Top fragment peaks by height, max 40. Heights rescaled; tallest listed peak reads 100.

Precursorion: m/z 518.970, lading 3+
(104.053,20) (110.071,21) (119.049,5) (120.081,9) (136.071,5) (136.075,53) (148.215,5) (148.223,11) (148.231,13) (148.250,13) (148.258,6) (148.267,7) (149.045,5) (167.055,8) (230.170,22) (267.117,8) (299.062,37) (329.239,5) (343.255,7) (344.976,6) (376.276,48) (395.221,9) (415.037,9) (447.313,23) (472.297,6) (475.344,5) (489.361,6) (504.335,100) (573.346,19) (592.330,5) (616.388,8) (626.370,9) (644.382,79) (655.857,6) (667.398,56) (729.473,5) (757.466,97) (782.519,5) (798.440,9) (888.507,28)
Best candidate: (+229.16)-LETALMYGAK(+229.16)
Chance of being right: 0.99
Modified residues: a TMT 6/10/11-plex tag on the N-terminus and a TMT 6/10/11-plex tag on K10; Chemical formula: C65[13C]8H121N13[15N]2O19S; Monoisotopic mass: 1553.8893 Da; Share of listed intensity explained: 74%; Bond coverage: 9 of 9; Organism: Felis catus; Measured neutral mass: 1553.888 Da; Termini: one end was not made by the enzyme
Ions assigned: {"376.276": "y1", "447.313": "y2", "504.335": "y3", "667.398": "y4", "798.440": "y5", "343.255": "b1", "472.297": "b2", "573.346": "b3", "644.382": "b4", "757.466": "b5", "888.507": "b6", "626.370": "b4-18", "616.388": "a4", "729.473": "a5", "104.053": "imm(M)", "136.075": "imm(Y)", "230.170": "whole tag"}

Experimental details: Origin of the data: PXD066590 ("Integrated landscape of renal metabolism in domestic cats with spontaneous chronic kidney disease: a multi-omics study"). The analysed material came from Felis catus. Tissue bead-beaten in RIPA, spiked with beta-lactoglobulin, reduced, alkylated, acetone precipitated, trypsin/Lys-C digested, TMT 6-plex labelled, pooled, RP and SCX cleaned; nanoLC-MS/MS on Orbitrap Fusion Lumos, three injections per TMT set. Recorded for this sample: material: kidney medulla. The enzyme used for digestion was trypsin. What were the spectra measured on? Orbitrap Fusion Lumos.